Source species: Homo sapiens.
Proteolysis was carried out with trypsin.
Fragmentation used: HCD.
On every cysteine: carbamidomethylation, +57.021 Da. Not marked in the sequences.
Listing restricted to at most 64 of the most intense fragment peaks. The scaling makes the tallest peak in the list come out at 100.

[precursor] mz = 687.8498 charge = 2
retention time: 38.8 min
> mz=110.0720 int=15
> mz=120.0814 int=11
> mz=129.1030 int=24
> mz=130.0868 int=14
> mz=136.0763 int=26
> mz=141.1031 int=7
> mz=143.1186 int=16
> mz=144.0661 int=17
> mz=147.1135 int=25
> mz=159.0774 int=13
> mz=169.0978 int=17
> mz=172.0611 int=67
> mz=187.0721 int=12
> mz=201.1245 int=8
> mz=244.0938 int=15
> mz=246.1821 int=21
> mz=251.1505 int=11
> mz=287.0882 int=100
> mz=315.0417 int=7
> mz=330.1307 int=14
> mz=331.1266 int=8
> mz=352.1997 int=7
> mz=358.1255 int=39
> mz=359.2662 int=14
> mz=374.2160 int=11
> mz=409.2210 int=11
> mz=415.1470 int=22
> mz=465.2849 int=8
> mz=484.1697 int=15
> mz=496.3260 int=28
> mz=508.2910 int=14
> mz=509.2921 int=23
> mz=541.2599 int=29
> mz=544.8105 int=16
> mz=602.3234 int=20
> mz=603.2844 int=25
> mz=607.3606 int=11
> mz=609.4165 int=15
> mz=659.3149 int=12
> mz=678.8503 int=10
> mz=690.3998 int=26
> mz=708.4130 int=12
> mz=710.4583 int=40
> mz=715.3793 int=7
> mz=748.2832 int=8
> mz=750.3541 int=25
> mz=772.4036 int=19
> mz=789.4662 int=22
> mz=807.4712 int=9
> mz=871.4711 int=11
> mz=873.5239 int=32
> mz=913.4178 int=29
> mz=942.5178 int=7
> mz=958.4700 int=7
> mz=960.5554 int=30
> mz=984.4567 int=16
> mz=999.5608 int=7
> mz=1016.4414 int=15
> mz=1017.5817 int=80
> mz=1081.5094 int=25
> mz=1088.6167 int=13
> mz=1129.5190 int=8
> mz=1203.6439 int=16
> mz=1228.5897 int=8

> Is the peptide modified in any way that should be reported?
Yes, acetylation on the N-terminus.

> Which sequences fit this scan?
(ac)-EDAGSYTLHIVK - high

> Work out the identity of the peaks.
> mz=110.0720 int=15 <imm. H>
> mz=120.0814 int=11 <unknown>
> mz=129.1030 int=24 <y1-H2O>
> mz=130.0868 int=14 <y1-NH3>
> mz=136.0763 int=26 <imm. Y>
> mz=141.1031 int=7 <unknown>
> mz=143.1186 int=16 <unknown>
> mz=144.0661 int=17 <a1>
> mz=147.1135 int=25 <y1>
> mz=159.0774 int=13 <internal-DA-CO>
> mz=169.0978 int=17 <unknown>
> mz=172.0611 int=67 <b1>
> mz=187.0721 int=12 <internal-DA>
> mz=201.1245 int=8 <unknown>
> mz=244.0938 int=15 <internal-DAG>
> mz=246.1821 int=21 <y2>
> mz=251.1505 int=11 <internal-LH>
> mz=287.0882 int=100 <b2>
> mz=315.0417 int=7 <unknown>
> mz=330.1307 int=14 <a3>
> mz=331.1266 int=8 <internal-DAGS>
> mz=352.1997 int=7 <internal-TLH>
> mz=358.1255 int=39 <b3>
> mz=359.2662 int=14 <y3>
> mz=374.2160 int=11 <unknown>
> mz=409.2210 int=11 <unknown>
> mz=415.1470 int=22 <b4>
> mz=465.2849 int=8 <internal-TLHI>
> mz=484.1697 int=15 <b5-H2O>
> mz=496.3260 int=28 <y4>
> mz=508.2910 int=14 <unknown>
> mz=509.2921 int=23 <y9^2+>
> mz=541.2599 int=29 <unknown>
> mz=544.8105 int=16 <y10^2+>
> mz=602.3234 int=20 <y11^2+>
> mz=603.2844 int=25 <unknown>
> mz=607.3606 int=11 <unknown>
> mz=609.4165 int=15 <y5>
> mz=659.3149 int=12 <unknown>
> mz=678.8503 int=10 <parent-H2O^2+>
> mz=690.3998 int=26 <unknown>
> mz=708.4130 int=12 <unknown>
> mz=710.4583 int=40 <y6>
> mz=715.3793 int=7 <unknown>
> mz=748.2832 int=8 <b7-H2O>
> mz=750.3541 int=25 <unknown>
> mz=772.4036 int=19 <unknown>
> mz=789.4662 int=22 <unknown>
> mz=807.4712 int=9 <unknown>
> mz=871.4711 int=11 <unknown>
> mz=873.5239 int=32 <y7>
> mz=913.4178 int=29 <unknown>
> mz=942.5178 int=7 <unknown>
> mz=958.4700 int=7 <unknown>
> mz=960.5554 int=30 <y8>
> mz=984.4567 int=16 <unknown>
> mz=999.5608 int=7 <y9-H2O>
> mz=1016.4414 int=15 <b9>
> mz=1017.5817 int=80 <y9>
> mz=1081.5094 int=25 <unknown>
> mz=1088.6167 int=13 <y10>
> mz=1129.5190 int=8 <b10>
> mz=1203.6439 int=16 <y11>
> mz=1228.5897 int=8 <b11>